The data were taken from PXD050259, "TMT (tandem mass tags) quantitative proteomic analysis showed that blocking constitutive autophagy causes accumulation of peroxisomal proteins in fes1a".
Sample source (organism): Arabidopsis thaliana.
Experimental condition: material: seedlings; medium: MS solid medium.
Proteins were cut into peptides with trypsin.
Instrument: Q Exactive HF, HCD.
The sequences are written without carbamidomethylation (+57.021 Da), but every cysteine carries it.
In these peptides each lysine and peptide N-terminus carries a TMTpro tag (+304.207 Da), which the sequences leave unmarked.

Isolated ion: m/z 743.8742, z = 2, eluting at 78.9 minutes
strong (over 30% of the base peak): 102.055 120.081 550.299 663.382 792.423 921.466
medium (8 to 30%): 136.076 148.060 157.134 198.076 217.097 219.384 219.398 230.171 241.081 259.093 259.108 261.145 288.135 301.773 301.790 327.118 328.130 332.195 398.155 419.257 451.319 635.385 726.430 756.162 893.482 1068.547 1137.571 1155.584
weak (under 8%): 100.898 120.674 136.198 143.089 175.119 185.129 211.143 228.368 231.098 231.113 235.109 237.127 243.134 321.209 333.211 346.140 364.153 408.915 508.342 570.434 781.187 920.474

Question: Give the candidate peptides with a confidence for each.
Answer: NMIEEFSAIE - very strong, 99%

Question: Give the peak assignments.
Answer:
148.06	y1
261.15	y2
419.26	b1
550.30	b2
663.38	b3
792.42	b4
921.47	b5
243.13	y2-18
635.39	a3
157.13	int AI-28
185.13	int AI
217.10	int FS-18
231.10	int EE-28
235.11	int FS
241.08	int EE-18
259.09	int EE
346.14	int EFS-18
364.15	int EFS
102.06	E immonium
120.08	F immonium

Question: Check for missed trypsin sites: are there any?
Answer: No site was missed.

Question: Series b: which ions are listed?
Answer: b1, b2, b3, b4 and b5.

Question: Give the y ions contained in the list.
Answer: y1 and y2.

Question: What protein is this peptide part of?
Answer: Nicotianamine synthase 1 (NAS1, Q9FF79), residues 311 to 320.